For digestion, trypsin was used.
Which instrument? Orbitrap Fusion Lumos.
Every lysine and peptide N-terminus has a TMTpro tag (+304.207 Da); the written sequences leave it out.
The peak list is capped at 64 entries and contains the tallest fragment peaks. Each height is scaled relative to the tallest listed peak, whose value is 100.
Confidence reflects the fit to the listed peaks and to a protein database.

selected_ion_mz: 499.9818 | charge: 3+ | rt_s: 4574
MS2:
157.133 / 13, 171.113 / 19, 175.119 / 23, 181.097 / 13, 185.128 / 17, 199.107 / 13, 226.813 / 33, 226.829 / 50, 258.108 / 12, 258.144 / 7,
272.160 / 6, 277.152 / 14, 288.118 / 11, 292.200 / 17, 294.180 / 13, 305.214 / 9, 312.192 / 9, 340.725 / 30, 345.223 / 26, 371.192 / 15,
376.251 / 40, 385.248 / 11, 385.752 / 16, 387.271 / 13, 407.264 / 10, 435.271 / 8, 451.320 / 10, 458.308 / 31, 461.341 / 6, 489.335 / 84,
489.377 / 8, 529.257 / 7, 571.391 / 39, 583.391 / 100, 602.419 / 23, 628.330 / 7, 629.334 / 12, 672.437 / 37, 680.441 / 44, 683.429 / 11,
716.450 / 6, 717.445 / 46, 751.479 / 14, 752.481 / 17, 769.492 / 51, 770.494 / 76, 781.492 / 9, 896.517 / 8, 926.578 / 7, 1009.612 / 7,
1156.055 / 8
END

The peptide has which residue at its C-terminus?
Arginine, symbol R.

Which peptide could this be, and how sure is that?
AIIDTPPVLVR [99%]

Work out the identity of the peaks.
171.113  TP-CO internal
175.119  y1
181.097  TP-H2O internal
199.107  TP internal
292.200  y5(2+)
294.180  PPV internal
305.214  cleaved tag
340.725  y6(2+)
376.251  b1
387.271  y3
407.264  PPVL internal
461.341  a2
489.335  b2
583.391  y5
602.419  b3
680.441  y6
717.445  b4
781.492  y7
896.517  y8